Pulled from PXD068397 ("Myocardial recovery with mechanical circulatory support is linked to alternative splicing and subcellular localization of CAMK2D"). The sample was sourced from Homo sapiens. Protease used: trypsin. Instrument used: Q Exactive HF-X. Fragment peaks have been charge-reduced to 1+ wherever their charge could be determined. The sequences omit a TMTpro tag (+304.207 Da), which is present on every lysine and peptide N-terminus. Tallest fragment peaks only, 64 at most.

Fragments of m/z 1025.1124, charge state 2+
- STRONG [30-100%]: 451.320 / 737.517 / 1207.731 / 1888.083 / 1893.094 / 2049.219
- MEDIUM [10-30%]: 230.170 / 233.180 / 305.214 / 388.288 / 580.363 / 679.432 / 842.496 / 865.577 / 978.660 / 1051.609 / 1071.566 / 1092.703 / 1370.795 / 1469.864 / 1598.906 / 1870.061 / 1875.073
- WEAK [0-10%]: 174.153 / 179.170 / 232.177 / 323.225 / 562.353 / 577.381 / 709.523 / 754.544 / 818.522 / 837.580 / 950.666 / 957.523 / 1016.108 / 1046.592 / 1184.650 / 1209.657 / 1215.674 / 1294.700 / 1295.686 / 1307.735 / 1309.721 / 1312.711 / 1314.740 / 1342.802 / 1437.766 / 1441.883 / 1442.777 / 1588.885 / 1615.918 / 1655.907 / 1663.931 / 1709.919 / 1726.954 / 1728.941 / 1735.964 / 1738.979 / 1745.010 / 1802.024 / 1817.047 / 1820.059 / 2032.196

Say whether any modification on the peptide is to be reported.
Nope.

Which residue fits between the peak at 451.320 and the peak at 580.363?
Subtraction gives 129.043, which matches the residue mass of glutamate (E) (129.043).

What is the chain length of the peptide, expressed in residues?
Residues: 9.

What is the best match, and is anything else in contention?
KQINDYVEK
Posterior probability: 99%
Other contenders: -

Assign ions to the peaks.
305.21 (intact tag), 451.32 (y1+), 562.35 (y2-H2O+), 580.36 (y2+), 679.43 (y3+), 709.52 (a1+), 737.52 (b1+), 837.58 (a2+), 842.50 (y4+), 865.58 (b2+), 950.67 (a3+), 957.52 (y5+), 978.66 (b3+), 1016.11 (prec-H2O++), 1071.57 (y6+), 1092.70 (b4+), 1184.65 (y7+), 1207.73 (b5+), 1294.70 (y8-H2O+), 1295.69 (y8-NH3+), 1312.71 (y8+), 1342.80 (a6+), 1370.80 (b6+), 1469.86 (b7+), 1598.91 (b8+), 2049.22 (prec+)

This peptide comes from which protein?
Alpha-1-antitrypsin (SERPINA1, P01009), residues 179 to 187.

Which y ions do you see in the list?
y1, y2, y3, y4, y5, y6, y7 and y8.